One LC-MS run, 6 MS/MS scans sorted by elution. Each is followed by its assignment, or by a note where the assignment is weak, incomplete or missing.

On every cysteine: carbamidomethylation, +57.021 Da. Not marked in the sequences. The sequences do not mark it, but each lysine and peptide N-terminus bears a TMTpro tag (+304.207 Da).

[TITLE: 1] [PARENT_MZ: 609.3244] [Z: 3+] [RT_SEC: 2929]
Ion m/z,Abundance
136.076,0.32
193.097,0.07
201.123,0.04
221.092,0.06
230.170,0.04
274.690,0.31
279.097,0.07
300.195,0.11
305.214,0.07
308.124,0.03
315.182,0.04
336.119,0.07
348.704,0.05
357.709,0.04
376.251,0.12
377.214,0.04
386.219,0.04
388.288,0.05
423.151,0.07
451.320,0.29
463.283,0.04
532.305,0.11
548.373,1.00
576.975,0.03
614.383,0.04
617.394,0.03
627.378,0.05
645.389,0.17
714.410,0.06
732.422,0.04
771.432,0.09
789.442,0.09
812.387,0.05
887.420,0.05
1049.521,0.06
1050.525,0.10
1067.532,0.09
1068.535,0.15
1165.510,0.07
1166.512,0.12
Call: ASS[+79.9663]ISGYDIPK - 0.95
Matched intensity: 74%; Neutral mass: 1824.951 Da
Identified fragments: {"136.076": "imm Y", "193.097": "int. GY-CO", "201.123": "int. IS", "221.092": "int. GY", "274.690": "y2^2", "279.097": "int. YD", "305.214": "cleaved tag", "308.124": "int. SGY", "336.119": "int. GYD", "376.251": "b1", "423.151": "int. SGYD", "451.320": "y1", "463.283": "b2", "532.305": "b3-H3PO4", "548.373": "y2", "645.389": "b4-H3PO4", "732.422": "b5-H3PO4", "789.442": "b6-H3PO4", "812.387": "b5-H2O", "887.420": "b6", "1067.532": "b8-H3PO4", "1165.510": "b8"}

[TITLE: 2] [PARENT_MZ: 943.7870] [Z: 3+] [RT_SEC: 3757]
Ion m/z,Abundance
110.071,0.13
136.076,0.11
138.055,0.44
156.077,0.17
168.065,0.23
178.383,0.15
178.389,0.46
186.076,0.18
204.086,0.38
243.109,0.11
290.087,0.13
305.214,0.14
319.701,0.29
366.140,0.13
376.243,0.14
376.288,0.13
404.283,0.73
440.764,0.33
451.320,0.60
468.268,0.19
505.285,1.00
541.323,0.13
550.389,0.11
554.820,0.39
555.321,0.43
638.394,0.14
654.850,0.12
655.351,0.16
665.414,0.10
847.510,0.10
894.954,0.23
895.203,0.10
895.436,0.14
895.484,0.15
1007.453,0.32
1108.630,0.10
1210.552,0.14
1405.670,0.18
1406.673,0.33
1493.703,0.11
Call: VPHLEEVMSPVTTPT[+79.9663]DEDVGHR - 0.55 or VPHLEEVMS[+79.9663]PVTTPTDEDVGHR - 0.20 or VPHLEEVMSPVTT[+79.9663]PTDEDVGHR - 0.10
The fragments leave the site open.
Protein match: Protein Aster-B (Gramd1b, Q80TI0); Neutral mass: 2828.339 Da
Identified fragments, assuming the first: {"110.071": "imm H", "305.214": "cleaved tag", "319.701": "b3^2", "376.243": "b4^2", "376.288": "a1", "404.283": "b1", "440.764": "b5^2", "468.268": "y4", "505.285": "b6^2", "554.820": "b7^2", "555.321": "b7^2 isotope", "638.394": "b3", "654.850": "b9-H2O^2", "655.351": "b9-H2O^2 isotope", "1007.453": "y9-H3PO4", "1108.630": "b7", "1405.670": "y13-H3PO4"}

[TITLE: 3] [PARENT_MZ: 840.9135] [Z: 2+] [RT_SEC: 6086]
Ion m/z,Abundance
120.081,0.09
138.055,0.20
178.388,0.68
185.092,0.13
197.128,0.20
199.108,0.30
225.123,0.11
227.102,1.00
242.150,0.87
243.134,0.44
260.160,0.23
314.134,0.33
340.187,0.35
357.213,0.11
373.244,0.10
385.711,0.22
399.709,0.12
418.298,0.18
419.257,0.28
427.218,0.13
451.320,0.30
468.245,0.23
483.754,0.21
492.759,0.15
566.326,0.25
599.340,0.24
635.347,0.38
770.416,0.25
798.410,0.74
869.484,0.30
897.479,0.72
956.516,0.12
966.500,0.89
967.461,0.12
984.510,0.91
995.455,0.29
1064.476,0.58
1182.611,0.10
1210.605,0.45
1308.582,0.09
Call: NFS[+79.9663]YVSPELQL - 0.99
Matched intensity: 69%; Protein match: Protein kinase C eta type (Prkch, P23298); Neutral mass: 1679.812 Da
Identified fragments: {"120.081": "imm F", "185.092": "int. SP", "199.108": "int. PE-CO", "227.102": "int. PE", "242.150": "y2-H2O", "243.134": "y2-NH3", "260.160": "y2", "314.134": "int. SPE", "340.187": "int. PEL", "373.244": "y3", "419.257": "b1", "427.218": "int. SPEL", "468.245": "int. PELQ", "566.326": "b2", "599.340": "y5", "635.347": "b3-H3PO4", "798.410": "b4-H3PO4", "897.479": "b5-H3PO4", "967.461": "a5", "984.510": "b6-H3PO4", "995.455": "b5", "1064.476": "b6-H2O", "1210.605": "b8-H3PO4", "1308.582": "b8"}

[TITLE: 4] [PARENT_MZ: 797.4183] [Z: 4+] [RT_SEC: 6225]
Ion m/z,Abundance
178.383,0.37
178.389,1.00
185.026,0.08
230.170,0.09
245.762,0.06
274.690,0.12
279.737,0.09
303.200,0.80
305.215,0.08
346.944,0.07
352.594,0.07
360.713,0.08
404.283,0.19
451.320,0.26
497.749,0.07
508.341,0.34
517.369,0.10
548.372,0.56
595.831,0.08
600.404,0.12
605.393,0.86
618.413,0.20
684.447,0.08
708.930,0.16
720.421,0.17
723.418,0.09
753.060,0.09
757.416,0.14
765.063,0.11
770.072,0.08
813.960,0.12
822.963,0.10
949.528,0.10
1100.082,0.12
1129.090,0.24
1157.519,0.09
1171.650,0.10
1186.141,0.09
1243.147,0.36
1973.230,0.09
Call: VLTPT[+79.9663]QVMNRPSSISWDGLDPGK - 0.35 or VLTPTQVMNRPS[+79.9663]SISWDGLDPGK - 0.15 or VLTPTQVMNRPSS[+79.9663]ISWDGLDPGK - 0.15 or VLTPTQVMNRPSSIS[+79.9663]WDGLDPGK - 0.15
The fragments leave the site open.
Protein match: Phosphatidylethanolamine-binding protein 1 (Pebp1, P70296); Neutral mass: 3185.644 Da
Identified fragments, assuming the first: {"303.200": "y3^2", "305.215": "cleaved tag", "360.713": "y4^2", "404.283": "b1", "451.320": "y1", "508.341": "y2", "517.369": "b2", "600.404": "b3-H2O", "605.393": "y3", "618.413": "b3", "720.421": "y4", "949.528": "b15-H3PO4^2", "1100.082": "b17-H3PO4^2"}

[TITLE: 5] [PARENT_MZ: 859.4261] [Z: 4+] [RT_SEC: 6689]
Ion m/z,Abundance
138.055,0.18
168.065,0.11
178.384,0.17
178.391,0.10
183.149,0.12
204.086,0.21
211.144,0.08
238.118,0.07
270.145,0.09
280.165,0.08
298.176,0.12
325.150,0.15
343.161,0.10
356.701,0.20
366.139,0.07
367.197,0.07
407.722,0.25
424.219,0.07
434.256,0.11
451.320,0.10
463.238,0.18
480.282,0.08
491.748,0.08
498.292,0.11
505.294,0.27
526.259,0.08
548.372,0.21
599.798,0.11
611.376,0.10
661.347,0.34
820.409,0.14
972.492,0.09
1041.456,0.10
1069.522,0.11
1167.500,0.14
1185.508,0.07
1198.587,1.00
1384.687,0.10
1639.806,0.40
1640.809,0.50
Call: EASS[+79.9663]PGQGSPLSSLLPSASVPESMTVHELR - 0.60 or EAS[+79.9663]SPGQGSPLSSLLPSASVPESMTVHELR - 0.30
The fragments leave the site open.
Protein match: Sorting nexin-29 (Snx29, Q9D3S3); Neutral mass: 3433.675 Da
Identified fragments, assuming the first: {"183.149": "int. PL-CO", "211.144": "int. PL", "280.165": "int. SPL-H2O", "298.176": "int. SPL", "343.161": "int. PSAS", "434.256": "b1", "498.292": "int. PLSSL", "505.294": "b2", "599.798": "y10^2", "611.376": "int. PLSSLL", "661.347": "b4-H3PO4", "820.409": "y15^2", "972.492": "y8", "1041.456": "b7", "1167.500": "b9-H2O", "1185.508": "b9", "1198.587": "y10", "1384.687": "y12", "1639.806": "y15", "1640.809": "y15 isotope"}

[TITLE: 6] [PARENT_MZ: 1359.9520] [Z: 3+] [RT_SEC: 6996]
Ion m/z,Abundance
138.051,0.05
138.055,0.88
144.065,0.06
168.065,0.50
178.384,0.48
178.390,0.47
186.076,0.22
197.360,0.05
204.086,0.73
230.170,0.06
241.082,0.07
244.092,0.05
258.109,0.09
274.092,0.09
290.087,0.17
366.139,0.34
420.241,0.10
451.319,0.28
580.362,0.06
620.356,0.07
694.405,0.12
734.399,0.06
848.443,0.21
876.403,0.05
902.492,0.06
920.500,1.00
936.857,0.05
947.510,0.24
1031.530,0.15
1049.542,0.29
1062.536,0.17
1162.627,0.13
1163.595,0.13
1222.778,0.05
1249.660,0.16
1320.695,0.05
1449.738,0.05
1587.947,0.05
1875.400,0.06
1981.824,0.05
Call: DTVNNVDTSS[+79.9663]SDFTMLQEMEEASLEPENEK - 0.30 or DTVNNVDTS[+79.9663]SSDFTMLQEMEEASLEPENEK - 0.30 or DTVNNVDTSSS[+79.9663]DFTMLQEMEEASLEPENEK - 0.25 or DTVNNVDTSSSDFT[+79.9663]MLQEMEEASLEPENEK - 0.10
The fragments leave the site open.
Protein match: Scaffold attachment factor B1 (Safb, D3YXK2); Neutral mass: 4076.834 Da
Identified fragments, assuming the first: {"244.092": "int. EN", "258.109": "int. QE", "420.241": "b1", "451.319": "y1", "580.362": "y2", "620.356": "b3", "694.405": "y3", "734.399": "b4", "848.443": "b5", "902.492": "y5-H2O", "920.500": "y5", "947.510": "b6", "1031.530": "y6-H2O", "1049.542": "y6", "1062.536": "b7", "1162.627": "y7", "1163.595": "b8", "1249.660": "y8", "1320.695": "y9", "1449.738": "y10"}

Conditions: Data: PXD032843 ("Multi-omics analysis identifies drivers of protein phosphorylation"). The sample was sourced from Mus musculus. Recorded for this sample: strain: Collaborative Cross strains (mixed in multiplex); material: kidney; treatment: fasted 6 hours; extract: Fe-NTA phosphopeptide enrichment; multiplexed samples: male and female mice of 58 Collaborative Cross strains plus pooled reference. Digest: trypsin. For these spectra the fragmentation method was HCD.